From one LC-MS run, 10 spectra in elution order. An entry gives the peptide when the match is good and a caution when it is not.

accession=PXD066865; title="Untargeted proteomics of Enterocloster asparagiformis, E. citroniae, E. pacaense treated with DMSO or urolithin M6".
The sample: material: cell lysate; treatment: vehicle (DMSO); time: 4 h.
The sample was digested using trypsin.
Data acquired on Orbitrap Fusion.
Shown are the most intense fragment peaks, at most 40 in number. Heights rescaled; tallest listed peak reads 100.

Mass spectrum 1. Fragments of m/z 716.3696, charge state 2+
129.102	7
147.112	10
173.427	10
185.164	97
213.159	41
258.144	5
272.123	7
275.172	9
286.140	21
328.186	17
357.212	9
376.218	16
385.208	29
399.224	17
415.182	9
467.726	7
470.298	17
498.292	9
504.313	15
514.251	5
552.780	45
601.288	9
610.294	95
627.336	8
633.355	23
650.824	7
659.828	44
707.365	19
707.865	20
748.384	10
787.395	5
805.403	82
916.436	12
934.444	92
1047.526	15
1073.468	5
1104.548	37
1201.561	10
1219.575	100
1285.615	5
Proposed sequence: IVDGLEGDEKTGAK (near certain)
Modifications: none
Calculated monoisotopic mass: 1430.7253 Da
Species: Enterocloster citroniae
Order not shown by the fragments: G12-A13
Labelled peaks: 129.102 [y1-18], 147.112 [y1], 185.164 [a2], 213.159 [b2], 258.144 [y3-17], 272.123 [internal VDG], 275.172 [y3], 286.140 [internal DGL], 328.186 [b3], 357.212 [a4], 376.218 [y4], 385.208 [b4], 415.182 [internal DGLE], 467.726 [y9(2+)], 470.298 [a5], 498.292 [b5], 504.313 [y5], 552.780 [y11(2+)], 601.288 [y12-18(2+)], 610.294 [y12(2+)], 627.336 [b6], 633.355 [y6], 650.824 [y13-18(2+)], 659.828 [y13(2+)], 707.365 [parent-18(2+)], 707.865 [parent-18(2+) M+1], 748.384 [y7], 787.395 [y8-18], 805.403 [y8], 916.436 [y9-18], 934.444 [y9], 1047.526 [y10], 1104.548 [y11], 1201.561 [y12-18], 1219.575 [y12], 1285.615 [b13]

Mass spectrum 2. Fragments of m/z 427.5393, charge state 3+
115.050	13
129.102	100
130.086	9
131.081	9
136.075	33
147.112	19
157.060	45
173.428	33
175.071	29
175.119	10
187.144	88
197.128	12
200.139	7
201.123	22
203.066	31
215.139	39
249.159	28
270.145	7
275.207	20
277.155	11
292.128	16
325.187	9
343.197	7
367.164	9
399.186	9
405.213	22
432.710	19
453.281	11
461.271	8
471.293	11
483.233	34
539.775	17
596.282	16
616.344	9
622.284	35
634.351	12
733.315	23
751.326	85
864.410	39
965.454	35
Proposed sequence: SDITIEC[+58.0055]GEKK (very likely)
Labelled peaks: 129.102 [y1-18], 130.086 [y1-17], 147.112 [y1], 175.071 [a2], 187.144 [internal IT-28], 197.128 [internal IT-18], 203.066 [b2], 215.139 [internal IT], 275.207 [y2], 367.164 [y6-18(2+)], 399.186 [b4-18], 432.710 [y7(2+)], 461.271 [y4], 483.233 [y8(2+)], 539.775 [y9(2+)], 622.284 [y5], 733.315 [y6-18], 751.326 [y6], 864.410 [y7], 965.454 [y8]

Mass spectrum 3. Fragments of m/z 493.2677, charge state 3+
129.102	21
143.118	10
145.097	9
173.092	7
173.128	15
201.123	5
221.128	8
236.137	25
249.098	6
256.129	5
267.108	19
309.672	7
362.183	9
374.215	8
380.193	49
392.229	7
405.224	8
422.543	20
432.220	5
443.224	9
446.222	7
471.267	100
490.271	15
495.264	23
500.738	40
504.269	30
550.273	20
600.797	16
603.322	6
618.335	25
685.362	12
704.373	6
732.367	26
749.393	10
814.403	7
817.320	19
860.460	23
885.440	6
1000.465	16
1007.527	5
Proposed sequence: TFRPTEKFPQAR (near certain)
Modifications: none
Calculated monoisotopic mass: 1476.7837 Da
Species: Enterocloster citroniae
Order not shown by the fragments: T1-R3, P4-T5, Q10-R12
Labelled peaks: 221.128 [a2], 236.137 [y4(2+)], 309.672 [y5(2+)], 374.215 [y3], 405.224 [b3], 471.267 [y4], 495.264 [b8-18(2+)], 504.269 [b8(2+)], 603.322 [b5], 618.335 [y5], 704.373 [a6], 732.367 [b6], 860.460 [b7], 1007.527 [b8]

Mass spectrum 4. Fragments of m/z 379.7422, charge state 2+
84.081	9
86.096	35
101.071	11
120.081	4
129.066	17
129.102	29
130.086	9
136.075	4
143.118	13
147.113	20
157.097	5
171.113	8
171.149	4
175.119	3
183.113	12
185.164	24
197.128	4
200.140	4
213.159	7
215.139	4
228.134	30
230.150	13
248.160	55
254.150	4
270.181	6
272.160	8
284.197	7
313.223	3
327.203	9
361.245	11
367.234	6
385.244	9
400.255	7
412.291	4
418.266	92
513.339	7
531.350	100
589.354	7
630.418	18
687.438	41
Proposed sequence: AGVIGITK (likely); else AGVIGLTK (long shot)
Labelled peaks under the best match: 84.081 [Imm-K-17], 86.096 [Imm-L/I], 101.071 [a2], 129.066 [b2], 129.102 [y1-18], 130.086 [y1-17], 143.118 [internal IG-28], 147.113 [y1], 157.097 [internal GV], 171.113 [internal IG], 185.164 [internal VI-28], 197.128 [internal IT-18], 200.140 [a3], 213.159 [internal VI], 215.139 [internal IT], 228.134 [b3], 230.150 [y2-18], 248.160 [y2], 254.150 [internal GIT-18], 270.181 [internal GVI], 272.160 [internal GIT], 284.197 [internal IGI], 327.203 [internal GVIG], 361.245 [y3], 385.244 [internal IGIT], 400.255 [y4-18], 418.266 [y4], 513.339 [y5-18], 531.350 [y5], 630.418 [y6], 687.438 [y7]

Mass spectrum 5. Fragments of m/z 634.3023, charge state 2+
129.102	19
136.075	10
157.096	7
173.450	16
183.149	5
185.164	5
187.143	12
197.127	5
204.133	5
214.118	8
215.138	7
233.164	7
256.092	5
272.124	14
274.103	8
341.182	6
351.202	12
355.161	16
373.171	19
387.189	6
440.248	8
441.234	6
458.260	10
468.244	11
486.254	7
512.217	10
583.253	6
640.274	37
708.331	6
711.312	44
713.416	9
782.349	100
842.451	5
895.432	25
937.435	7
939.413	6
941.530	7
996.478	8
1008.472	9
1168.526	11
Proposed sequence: VGDTIAAGAC[+58.0055]FGK (very likely)
Labelled peaks: 129.102 [a2], 157.096 [b2], 187.143 [internal TI-28], 197.127 [internal TI-18], 204.133 [y2], 215.138 [internal TI], 256.092 [internal GDT-18], 272.124 [b3], 274.103 [internal GDT], 351.202 [y3], 355.161 [b4-18], 373.171 [b4], 387.189 [internal GDTI], 458.260 [a5], 468.244 [b5-18], 486.254 [b5], 512.217 [y4], 583.253 [y5], 640.274 [y6], 711.312 [y7], 782.349 [y8], 895.432 [y9], 996.478 [y10], 1168.526 [y12]

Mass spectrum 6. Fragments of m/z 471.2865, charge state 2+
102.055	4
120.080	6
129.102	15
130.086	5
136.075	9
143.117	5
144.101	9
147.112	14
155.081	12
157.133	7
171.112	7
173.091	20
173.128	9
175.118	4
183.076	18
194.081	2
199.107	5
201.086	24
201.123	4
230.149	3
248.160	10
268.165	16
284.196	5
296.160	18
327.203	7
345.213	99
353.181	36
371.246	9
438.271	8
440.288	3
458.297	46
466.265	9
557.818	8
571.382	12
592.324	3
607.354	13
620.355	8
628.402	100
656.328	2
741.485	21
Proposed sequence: EAIGLLPTK (near certain)
Modifications: none
Calculated monoisotopic mass: 940.5593 Da
Species: [Clostridium] asparagiforme
Order not shown by the fragments: E1-A2
Labelled peaks: 102.055 [a1], 129.102 [y1-18], 130.086 [y1-17], 143.117 [internal IG-28], 147.112 [y1], 171.112 [internal IG], 173.091 [a2], 183.076 [b2-18], 199.107 [internal PT], 201.086 [b2], 230.149 [y2-18], 248.160 [y2], 284.196 [internal IGL], 296.160 [b3-18], 327.203 [y3-18], 345.213 [y3], 353.181 [b4-18], 371.246 [y7(2+)], 440.288 [y4-18], 458.297 [y4], 466.265 [b5-18], 571.382 [y5], 628.402 [y6], 741.485 [y7]

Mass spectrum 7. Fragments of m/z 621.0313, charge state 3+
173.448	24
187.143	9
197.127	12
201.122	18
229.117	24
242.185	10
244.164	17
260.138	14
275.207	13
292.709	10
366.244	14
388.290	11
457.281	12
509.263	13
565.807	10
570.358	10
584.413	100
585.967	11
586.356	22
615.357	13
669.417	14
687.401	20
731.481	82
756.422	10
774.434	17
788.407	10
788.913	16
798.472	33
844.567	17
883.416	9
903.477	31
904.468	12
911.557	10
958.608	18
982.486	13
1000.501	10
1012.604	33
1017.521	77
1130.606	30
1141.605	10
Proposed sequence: KGSLSITSENIFPVIKK (near certain)
Modifications: none
Calculated monoisotopic mass: 1860.0720 Da
Order not shown by the fragments: K1-I6, P13-V14
Labelled peaks: 197.127 [internal PV], 201.122 [internal SL], 242.185 [internal IK], 275.207 [y2], 292.709 [y5(2+)], 366.244 [y6(2+)], 388.290 [y3], 457.281 [internal IFPV], 509.263 [b10(2+)], 565.807 [b11(2+)], 584.413 [y5], 586.356 [b6], 615.357 [parent-17(3+)], 687.401 [b7], 731.481 [y6], 756.422 [b8-18], 774.434 [b8], 844.567 [y7], 903.477 [b9], 958.608 [y8], 1000.501 [b10-17], 1017.521 [b10], 1130.606 [b11]

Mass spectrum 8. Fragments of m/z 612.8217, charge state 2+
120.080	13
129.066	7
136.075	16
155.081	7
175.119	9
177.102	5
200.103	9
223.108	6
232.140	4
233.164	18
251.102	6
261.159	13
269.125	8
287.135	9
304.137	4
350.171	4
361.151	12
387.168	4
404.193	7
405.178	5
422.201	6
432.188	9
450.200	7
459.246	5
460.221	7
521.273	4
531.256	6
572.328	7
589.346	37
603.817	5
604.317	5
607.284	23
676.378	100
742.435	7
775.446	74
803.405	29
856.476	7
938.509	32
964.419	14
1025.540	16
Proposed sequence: AGASYVSPFLGR (near certain)
Modifications: none
Calculated monoisotopic mass: 1223.6299 Da
Order not shown by the fragments: A1-G2, P8-L10
Labelled peaks: 120.080 [Imm-F], 129.066 [b2], 136.075 [Imm-Y], 175.119 [y1], 200.103 [b3], 223.108 [internal SY-28], 232.140 [y2], 233.164 [internal FL-28], 251.102 [internal SY], 261.159 [internal FL], 269.125 [b4-18], 287.135 [b4], 350.171 [internal SYV], 422.201 [a5], 432.188 [b5-18], 450.200 [b5], 531.256 [b6-18], 589.346 [y5], 603.817 [parent-18(2+)], 604.317 [parent-18(2+) M+1], 676.378 [y6], 775.446 [y7], 938.509 [y8], 1025.540 [y9]

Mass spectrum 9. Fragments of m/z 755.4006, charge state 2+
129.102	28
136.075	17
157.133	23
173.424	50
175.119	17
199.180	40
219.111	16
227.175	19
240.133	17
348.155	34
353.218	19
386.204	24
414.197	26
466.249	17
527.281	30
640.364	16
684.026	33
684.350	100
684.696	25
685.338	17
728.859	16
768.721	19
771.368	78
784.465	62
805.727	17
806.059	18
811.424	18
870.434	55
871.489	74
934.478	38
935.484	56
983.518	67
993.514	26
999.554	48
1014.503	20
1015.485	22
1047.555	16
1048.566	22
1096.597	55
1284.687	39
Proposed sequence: GADGLLLVSPYYNK (very likely)
Modifications: none
Calculated monoisotopic mass: 1508.7875 Da
Order not shown by the fragments: G1-L5, S9-K14
Labelled peaks: 129.102 [y1-18], 136.075 [Imm-Y], 348.155 [internal SPY], 386.204 [a5], 414.197 [b5], 527.281 [b6], 640.364 [b7], 771.368 [y6], 870.434 [y7], 983.518 [y8], 1096.597 [y9]

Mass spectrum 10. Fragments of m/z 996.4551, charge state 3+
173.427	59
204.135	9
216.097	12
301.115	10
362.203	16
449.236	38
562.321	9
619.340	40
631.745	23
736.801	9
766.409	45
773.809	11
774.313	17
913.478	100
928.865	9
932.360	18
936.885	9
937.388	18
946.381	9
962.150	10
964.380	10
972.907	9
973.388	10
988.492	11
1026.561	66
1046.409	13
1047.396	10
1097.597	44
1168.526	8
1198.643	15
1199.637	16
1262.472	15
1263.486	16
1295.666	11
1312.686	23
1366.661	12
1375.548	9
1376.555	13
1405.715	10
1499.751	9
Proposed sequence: GIASM[+15.9949]HC[+58.0055]SANTDLNGENTAIFFGLSGTGK (very likely)
Labelled peaks: 204.135 [y2], 216.097 [internal NT], 301.115 [internal NGE], 362.203 [y4], 449.236 [y5], 562.321 [y6], 619.340 [y7], 631.745 [b12(2+)], 736.801 [b14-17(2+)], 766.409 [y8], 773.809 [b15(2+)], 774.313 [b15(2+) M+1], 913.478 [y9], 932.360 [b9], 936.885 [b18-18(2+)], 937.388 [b18-18(2+) M+1], 1026.561 [y10], 1046.409 [b10], 1097.597 [y11], 1198.643 [y12], 1199.637 [y12 M+1], 1262.472 [b12], 1263.486 [b12 M+1], 1295.666 [y13-17], 1312.686 [y13], 1375.548 [b13], 1376.555 [b13 M+1]